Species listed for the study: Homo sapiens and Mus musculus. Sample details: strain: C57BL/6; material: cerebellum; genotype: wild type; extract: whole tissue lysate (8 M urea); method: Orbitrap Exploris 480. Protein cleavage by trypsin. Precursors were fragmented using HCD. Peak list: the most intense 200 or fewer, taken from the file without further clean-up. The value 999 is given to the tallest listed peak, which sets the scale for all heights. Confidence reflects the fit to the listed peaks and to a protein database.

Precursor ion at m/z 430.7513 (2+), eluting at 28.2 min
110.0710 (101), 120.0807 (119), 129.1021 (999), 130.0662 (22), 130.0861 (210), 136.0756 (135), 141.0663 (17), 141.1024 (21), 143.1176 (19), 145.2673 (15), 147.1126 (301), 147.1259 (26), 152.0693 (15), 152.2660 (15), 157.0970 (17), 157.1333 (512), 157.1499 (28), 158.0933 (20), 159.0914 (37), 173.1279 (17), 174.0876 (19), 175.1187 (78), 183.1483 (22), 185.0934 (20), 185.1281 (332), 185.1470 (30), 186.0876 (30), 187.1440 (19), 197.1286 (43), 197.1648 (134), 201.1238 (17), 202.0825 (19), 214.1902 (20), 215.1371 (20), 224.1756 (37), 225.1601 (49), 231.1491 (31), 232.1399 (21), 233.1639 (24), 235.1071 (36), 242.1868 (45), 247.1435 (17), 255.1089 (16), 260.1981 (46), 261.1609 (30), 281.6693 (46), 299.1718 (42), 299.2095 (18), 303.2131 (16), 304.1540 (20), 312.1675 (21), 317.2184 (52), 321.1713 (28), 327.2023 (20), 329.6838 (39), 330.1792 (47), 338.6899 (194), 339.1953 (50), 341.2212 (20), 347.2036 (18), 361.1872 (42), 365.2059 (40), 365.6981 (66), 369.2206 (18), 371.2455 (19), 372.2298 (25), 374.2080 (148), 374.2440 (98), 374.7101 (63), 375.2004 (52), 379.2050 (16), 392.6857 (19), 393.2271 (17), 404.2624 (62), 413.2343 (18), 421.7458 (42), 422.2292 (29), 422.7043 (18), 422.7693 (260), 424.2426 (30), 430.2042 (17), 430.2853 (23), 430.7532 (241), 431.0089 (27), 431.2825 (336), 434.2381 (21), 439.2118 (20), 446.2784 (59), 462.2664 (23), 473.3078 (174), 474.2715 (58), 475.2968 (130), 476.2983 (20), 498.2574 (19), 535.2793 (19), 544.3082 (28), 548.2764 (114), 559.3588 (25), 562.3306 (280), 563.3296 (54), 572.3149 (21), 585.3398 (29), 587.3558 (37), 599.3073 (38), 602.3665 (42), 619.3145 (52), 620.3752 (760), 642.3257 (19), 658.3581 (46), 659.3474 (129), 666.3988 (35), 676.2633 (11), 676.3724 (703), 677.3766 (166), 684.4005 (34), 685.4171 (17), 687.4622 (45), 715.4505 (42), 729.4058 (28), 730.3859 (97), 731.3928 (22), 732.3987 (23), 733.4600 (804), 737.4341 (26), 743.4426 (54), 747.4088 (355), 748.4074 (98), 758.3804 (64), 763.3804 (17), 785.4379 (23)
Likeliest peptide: LANSATRK - high, 99%
Modifications: none | Elemental formula: C35H65N13O12 | Calculated mass: 859.4876 Da | Precursor mass error: +0.6 ppm | Cleavages seen: 7 of 7 | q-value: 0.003 | From protein: Spectrin alpha chain, non-erythrocytic 1 (Sptan1, P16546) | Position in protein: 2069-2076 | Protein's organism: Mus musculus | Order taken from the database: none
Fragment annotation:
* 129.1021 = y1-H2O
* 130.0861 = y1-NH3
* 147.1126 = y1
* 157.1333 = a2
* 185.1281 = b2
* 281.6693 = y5²⁺
* 299.1718 = b3
* 303.2131 = y2
* 329.6838 = y6-H2O²⁺
* 330.1792 = y6-NH3²⁺
* 338.6899 = y6²⁺
* 365.2059 = y7-H2O²⁺
* 365.6981 = y7-NH3²⁺
* 374.2080 = y7²⁺
* 374.7101 = y7²⁺ iso1
* 404.2624 = y3
* 421.7458 = p-H2O²⁺
* 430.7532 = p²⁺
* 475.2968 = y4
* 476.2983 = y4 iso1
* 562.3306 = y5
* 563.3296 = y5 iso1
* 658.3581 = y6-H2O
* 659.3474 = y6-NH3
* 676.3724 = y6
* 677.3766 = y6 iso1
* 729.4058 = y7-H2O
* 730.3859 = y7-NH3
* 731.3928 = y7-NH3 iso1
* 747.4088 = y7
* 748.4074 = y7 iso1